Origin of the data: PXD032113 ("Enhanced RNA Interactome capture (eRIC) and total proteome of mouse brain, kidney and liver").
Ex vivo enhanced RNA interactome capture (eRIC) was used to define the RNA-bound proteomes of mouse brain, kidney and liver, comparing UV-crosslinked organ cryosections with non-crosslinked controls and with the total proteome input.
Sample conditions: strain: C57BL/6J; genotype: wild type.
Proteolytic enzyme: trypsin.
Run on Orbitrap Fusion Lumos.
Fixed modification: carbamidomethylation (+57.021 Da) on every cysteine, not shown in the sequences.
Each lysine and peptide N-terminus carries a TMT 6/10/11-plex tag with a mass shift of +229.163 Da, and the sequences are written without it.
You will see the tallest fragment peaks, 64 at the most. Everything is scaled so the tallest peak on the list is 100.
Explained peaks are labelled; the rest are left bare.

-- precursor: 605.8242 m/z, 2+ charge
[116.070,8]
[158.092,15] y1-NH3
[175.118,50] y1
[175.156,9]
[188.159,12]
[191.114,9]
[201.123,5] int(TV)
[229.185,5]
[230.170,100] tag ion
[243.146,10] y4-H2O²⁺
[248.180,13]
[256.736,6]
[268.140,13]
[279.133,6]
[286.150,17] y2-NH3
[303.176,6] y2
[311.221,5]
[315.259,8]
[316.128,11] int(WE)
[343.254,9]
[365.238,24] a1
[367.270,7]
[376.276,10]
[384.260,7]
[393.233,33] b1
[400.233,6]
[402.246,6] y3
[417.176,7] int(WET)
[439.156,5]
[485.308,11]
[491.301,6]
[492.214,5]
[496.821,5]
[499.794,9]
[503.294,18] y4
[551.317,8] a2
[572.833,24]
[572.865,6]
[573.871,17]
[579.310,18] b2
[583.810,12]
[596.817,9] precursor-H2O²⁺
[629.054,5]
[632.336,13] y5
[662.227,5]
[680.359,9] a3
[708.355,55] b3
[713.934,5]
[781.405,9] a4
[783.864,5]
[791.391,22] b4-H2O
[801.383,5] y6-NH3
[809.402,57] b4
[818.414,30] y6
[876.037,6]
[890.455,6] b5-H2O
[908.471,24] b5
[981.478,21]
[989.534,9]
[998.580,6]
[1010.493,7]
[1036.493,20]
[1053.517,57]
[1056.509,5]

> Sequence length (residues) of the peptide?
Peptide length = 7 residues.

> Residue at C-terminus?
The residue is arginine (R).

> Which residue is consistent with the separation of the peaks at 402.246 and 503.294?
The two peaks differ by 101.048; this matches threonine (T), residue mass 101.048.

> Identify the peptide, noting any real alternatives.
YWETVQR
Probability: 99%

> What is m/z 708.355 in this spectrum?
mz=708.355; ion=b3; description=the first 3 residues (YWE), charge 1+

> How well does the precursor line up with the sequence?
The calculated m/z comes out at 605.8245, for an error of -0.5 ppm.